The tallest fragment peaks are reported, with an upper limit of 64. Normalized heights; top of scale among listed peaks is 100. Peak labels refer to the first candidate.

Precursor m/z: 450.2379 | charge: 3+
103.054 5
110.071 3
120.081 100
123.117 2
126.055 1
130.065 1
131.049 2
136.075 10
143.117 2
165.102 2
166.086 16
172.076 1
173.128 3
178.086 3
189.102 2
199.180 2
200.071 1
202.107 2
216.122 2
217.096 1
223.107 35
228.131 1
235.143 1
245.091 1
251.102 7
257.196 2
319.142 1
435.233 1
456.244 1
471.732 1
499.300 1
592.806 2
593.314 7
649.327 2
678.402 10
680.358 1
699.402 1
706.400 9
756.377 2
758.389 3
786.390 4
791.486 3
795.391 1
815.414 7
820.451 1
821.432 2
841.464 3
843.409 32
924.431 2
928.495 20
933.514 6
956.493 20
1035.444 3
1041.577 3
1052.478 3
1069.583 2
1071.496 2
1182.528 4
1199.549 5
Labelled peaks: 166.086 y1, 251.102 b2, 649.327 b5, 786.390 b6, 843.409 b7, 956.493 b8, 1069.583 b9, 223.107 a2, 758.389 a6, 815.414 a7, 928.495 a8, 1041.577 a9, 110.071 H immonium, 120.081 F immonium, 136.075 Y immonium
Assignment: SYLERHGLINF
Confidence in the match: 0.99
Mods: none; Calculated mass: 1347.6935 Da; Precursor mass error: -1.2 ppm; Explained intensity: 71%; Cleavages seen: 7 of 10; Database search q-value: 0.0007; From protein: Lysine-specific histone demethylase 1A (KDM1A, O60341); Observed mass: 1347.692 Da; Order taken from the database: S1-Y2, L3-R5

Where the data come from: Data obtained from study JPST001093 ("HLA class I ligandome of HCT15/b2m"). The material is from Homo sapiens. Immunopeptidomics study profiling the HLA class I ligandome (peptides presented by HLA class I) of the colorectal cancer cell line HCT15 carrying beta-2-microglobulin (HCT15/b2m). HLA class I complexes were immunoprecipitated with the W6/32 antibody and the eluted peptides analysed by LC-MS/MS; a single run is deposited. No protease digestion was performed before the peptides were measured. Instrument used: Q Exactive.